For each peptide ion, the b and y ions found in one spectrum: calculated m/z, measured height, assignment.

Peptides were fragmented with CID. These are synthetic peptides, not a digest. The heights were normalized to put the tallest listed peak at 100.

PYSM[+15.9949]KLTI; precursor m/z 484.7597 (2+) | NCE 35
233.150 87 y2
261.123 34 b2
346.234 3 y3
348.155 6 b3
354.702 3 y6 2+
368.689 3 b6 2+
419.212 71 b7 2+
436.233 3 y7 2+
474.329 6 y4
495.191 5 b4
621.364 6 y5
623.286 12 b5
708.396 100 y6
736.370 34 b6
837.417 15 b7
871.459 20 y7

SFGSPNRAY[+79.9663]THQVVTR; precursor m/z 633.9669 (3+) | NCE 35
235.108 5 b2
276.167 1 y2
292.129 2 b3
370.214 4 y6 2+
375.235 6 y3
379.161 2 b4
420.738 2 y7 2+
474.303 11 y4
530.716 2 b9 2+
542.253 2 y8 2+
577.771 2 y9 2+
602.362 18 y5
649.769 5 b11 2+
655.822 1 y10 2+
712.843 5 y11 2+
713.799 14 b12 2+
739.421 3 y6
746.358 1 b7
761.370 42 y12 2+
763.333 5 b13 2+
804.886 9 y13 2+
812.867 2 b14 2+
833.396 100 y14 2+
840.469 2 y7
863.391 1 b15 2+
906.931 2 y15 2+
1060.425 2 b9
1161.472 2 b10

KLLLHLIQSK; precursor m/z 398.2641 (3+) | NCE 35
147.113 2 y1
234.145 5 y2
294.689 38 y5 2+
303.210 19 b5 2+
359.752 6 b6 2+
362.203 8 y3
363.219 13 y6 2+
416.294 2 b7 2+
419.761 12 y7 2+
468.354 7 b4
475.287 36 y4
476.303 58 y8 2+
480.324 2 b8 2+
523.840 10 b9 2+
532.845 100 y9 2+
588.372 48 y5
605.413 10 b5
718.497 1 b6
725.430 5 y6
831.581 1 b7
838.515 2 y7

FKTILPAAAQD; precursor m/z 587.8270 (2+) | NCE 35
262.103 4 y2
276.171 5 b2
333.140 4 y3
377.218 2 b3
404.178 3 y4
421.760 2 b8 2+
457.279 7 b9 2+
475.215 7 y5
490.302 12 b4
514.293 1 y10 2+
521.308 23 b10 2+
572.267 100 y6
603.386 62 b5
685.352 16 y7
700.439 4 b6
771.476 6 b7
798.436 1 y8
842.513 19 b8
899.483 6 y9
913.551 12 b9

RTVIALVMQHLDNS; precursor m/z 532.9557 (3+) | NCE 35
220.093 4 y2
327.719 3 b6 2+
335.120 2 y3
377.253 11 b7 2+
422.685 3 y7 2+
442.773 8 b8 2+
448.204 3 y4
470.309 2 b4
472.219 4 y8 2+
506.802 100 b9 2+
541.346 6 b5
575.332 10 b10 2+
585.263 1 y5
620.821 1 y11 2+
631.874 19 b11 2+
654.430 12 b6
689.387 60 b12 2+
713.321 2 y6
720.879 2 y13 2+
746.409 39 b13 2+
753.498 6 b7
844.362 4 y7

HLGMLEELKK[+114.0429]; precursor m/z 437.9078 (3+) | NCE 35
131.081 1 y1 2+
154.589 2 b3 2+
195.129 2 y2 2+
220.110 3 b4 2+
251.150 37 b2
261.156 31 y1
276.652 17 b5 2+
308.172 33 b3
316.192 7 y4 2+
341.173 32 b6 2+
380.714 17 y5 2+
389.251 46 y2
405.694 33 b7 2+
437.256 2 y6 2+
439.212 1 b4
462.236 9 b8 2+
502.335 84 y3
526.284 12 b9 2+
531.287 20 y8 2+
552.296 100 b5
587.829 17 y9 2+
631.377 69 y4
681.339 32 b6
760.420 19 y5
810.381 16 b7
923.466 5 b8

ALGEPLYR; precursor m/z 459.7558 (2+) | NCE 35
175.119 1 y1
185.128 26 b2
242.150 6 b3
274.663 3 y4 2+
338.182 2 y2
339.184 1 y5 2+
367.695 2 y6 2+
371.193 50 b4
424.237 9 y7 2+
451.266 13 y3
548.319 100 y4
581.329 2 b6
677.362 5 y5
734.383 98 y6
744.393 2 b7

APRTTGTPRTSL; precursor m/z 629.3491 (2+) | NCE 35
320.182 2 y3
325.198 3 b3
337.695 1 y6 2+
426.246 1 b4
469.762 13 b9 2+
520.286 3 b10 2+
527.294 1 b5
545.304 13 y10 2+
563.802 10 b11 2+
573.336 100 y5
584.315 1 b6
593.831 3 y11 2+
674.383 2 y6
685.363 11 b7
731.405 5 y7
832.452 6 y8
933.500 13 y9